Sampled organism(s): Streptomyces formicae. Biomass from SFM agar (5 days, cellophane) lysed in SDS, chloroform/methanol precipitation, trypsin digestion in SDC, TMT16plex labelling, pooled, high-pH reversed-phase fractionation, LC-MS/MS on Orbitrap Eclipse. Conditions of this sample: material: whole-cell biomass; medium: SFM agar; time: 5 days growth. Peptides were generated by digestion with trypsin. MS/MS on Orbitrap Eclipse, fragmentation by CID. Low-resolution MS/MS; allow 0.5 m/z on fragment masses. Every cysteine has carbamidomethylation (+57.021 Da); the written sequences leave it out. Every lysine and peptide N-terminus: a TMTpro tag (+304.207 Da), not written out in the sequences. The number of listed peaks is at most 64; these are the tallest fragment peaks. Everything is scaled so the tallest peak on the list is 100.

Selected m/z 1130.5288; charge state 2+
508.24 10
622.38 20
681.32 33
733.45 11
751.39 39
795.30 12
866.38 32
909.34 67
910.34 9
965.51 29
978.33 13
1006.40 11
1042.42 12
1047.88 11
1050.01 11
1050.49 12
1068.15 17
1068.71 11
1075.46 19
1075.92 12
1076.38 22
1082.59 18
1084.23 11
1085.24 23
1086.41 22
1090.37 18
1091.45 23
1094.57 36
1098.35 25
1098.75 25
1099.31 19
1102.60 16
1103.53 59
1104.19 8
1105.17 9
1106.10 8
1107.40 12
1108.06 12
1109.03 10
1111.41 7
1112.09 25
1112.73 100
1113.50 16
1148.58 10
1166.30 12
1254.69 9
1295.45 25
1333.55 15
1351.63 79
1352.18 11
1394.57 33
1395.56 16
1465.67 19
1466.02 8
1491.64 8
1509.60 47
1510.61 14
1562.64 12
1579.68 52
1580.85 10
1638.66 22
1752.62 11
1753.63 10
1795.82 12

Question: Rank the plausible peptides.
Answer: CTDNNPCEVDENGK [high, 99%]

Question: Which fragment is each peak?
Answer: 508.24 -> y2; 622.38 -> y3; 681.32 -> b3; 733.45 -> y10(2+) or y4-H2O; 751.39 -> y4; 795.30 -> b4; 866.38 -> y5; 909.34 -> b5; 910.34 -> b5 isotope; 965.51 -> y6; 1006.40 -> b6; 1094.57 -> y7; 1254.69 -> y8; 1295.45 -> b8; 1351.63 -> y9; 1394.57 -> b9; 1395.56 -> b9 isotope; 1465.67 -> y10; 1491.64 -> b10-H2O; 1509.60 -> b10; 1510.61 -> b10 isotope; 1562.64 -> y11-NH3; 1579.68 -> y11; 1580.85 -> y11 isotope; 1638.66 -> b11; 1752.62 -> b12; 1753.63 -> b12 isotope; 1795.82 -> y13

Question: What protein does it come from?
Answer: Serine protease (KY5_7358c, A0A291QLI5), residues 244 to 257 (other genes whose proteins hold it: 1).

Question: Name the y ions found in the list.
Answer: y2, y3, y4, y5, y6, y7, y8, y9, y10, y11 and y13.

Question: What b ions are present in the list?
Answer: b3, b4, b5, b6, b8, b9, b10, b11 and b12.